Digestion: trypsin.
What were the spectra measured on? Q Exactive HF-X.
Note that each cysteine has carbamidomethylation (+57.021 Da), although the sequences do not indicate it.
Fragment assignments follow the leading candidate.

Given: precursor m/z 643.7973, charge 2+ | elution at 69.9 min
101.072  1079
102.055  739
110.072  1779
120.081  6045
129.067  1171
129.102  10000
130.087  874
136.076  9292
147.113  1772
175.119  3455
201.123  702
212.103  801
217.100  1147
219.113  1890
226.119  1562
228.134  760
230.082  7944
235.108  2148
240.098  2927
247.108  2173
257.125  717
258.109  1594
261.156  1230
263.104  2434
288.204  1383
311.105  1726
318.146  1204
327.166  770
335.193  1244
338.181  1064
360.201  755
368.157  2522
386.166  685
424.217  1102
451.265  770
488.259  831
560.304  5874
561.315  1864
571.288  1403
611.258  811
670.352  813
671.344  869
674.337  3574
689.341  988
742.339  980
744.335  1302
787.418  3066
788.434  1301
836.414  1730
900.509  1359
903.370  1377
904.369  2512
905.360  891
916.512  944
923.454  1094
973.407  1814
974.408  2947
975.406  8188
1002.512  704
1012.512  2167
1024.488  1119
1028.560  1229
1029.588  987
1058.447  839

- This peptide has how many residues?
  11 residues long.

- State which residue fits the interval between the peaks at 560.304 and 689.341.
  A residue mass of 129.043, that of glutamate (E), matches the observed gap of 129.037.

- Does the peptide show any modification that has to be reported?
  Negative.

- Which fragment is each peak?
  147.113 = y1 +K | 335.193 = y3 +TS | 560.304 = y5 +PQ | 689.341 = y6 +E | 836.414 = y7 +F | 923.454 = y8 +S | 1024.488 = y9 +T | 263.104 = b2 +FD | 129.102 = y1-H2O | 130.087 = y1-NH3 | 671.344 = y6-H2O | 235.108 = a2 | 101.072 = Imm-Q | 102.055 = Imm-E | 120.081 = Imm-F

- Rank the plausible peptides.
  FDTSFEPQTSK - 99%

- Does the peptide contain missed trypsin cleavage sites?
  There are none.

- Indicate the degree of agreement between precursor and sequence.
  The mass error is -2.0 ppm, as the calculated m/z is 643.7986.

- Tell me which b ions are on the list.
  b2.

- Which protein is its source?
  Voltage-dependent anion-selective channel protein 2 (DPMN_181893, A0A9D4DEK2, Dreissena polymorpha), residues 98 to 108.